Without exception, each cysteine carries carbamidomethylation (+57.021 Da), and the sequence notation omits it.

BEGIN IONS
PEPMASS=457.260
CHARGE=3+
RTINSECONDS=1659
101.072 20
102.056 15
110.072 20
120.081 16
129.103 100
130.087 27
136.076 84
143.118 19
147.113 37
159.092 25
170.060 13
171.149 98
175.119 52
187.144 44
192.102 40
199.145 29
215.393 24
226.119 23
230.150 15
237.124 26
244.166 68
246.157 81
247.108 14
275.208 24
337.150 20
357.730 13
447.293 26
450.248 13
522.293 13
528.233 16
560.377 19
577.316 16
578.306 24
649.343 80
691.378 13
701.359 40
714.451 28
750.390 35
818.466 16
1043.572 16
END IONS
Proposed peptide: VVQPQEEIATKK
Posterior probability: 99%
Elemental formula: C60H104N16O20; Bond coverage: 7 of 11; Source protein: Integrator complex subunit 4 (INTS4, Q96HW7); Residues: 16-27; Organism: Homo sapiens; Precursor neutral mass: 1368.758 Da
What each peak is:
- 101.072: imm. Q
- 102.056: imm. E
- 129.103: y1-H2O
- 130.087: y1-NH3
- 147.113: y1
- 171.149: a2
- 199.145: b2
- 275.208: y2
- 447.293: y4
- 522.293: y9²⁺
- 560.377: y5
- 577.316: y10-H2O²⁺
- 818.466: y7
- 1043.572: y9

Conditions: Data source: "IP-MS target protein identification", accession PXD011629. Antibody cross-linked to CNBr-activated Sepharose 4B, pull-down from membrane or nuclear extracts; target band excised from Coomassie-stained SDS-PAGE, in-gel digested; LC-MS/MS on Q Exactive or LTQ Orbitrap Velos. The sample: material: SDS-PAGE gel band of immunoprecipitate; treatment: immunoprecipitation with monoclonal antibody; extract: antibody pull-down, in-gel digest. Digestion of the proteins employed trypsin. Which fragmentation method? HCD.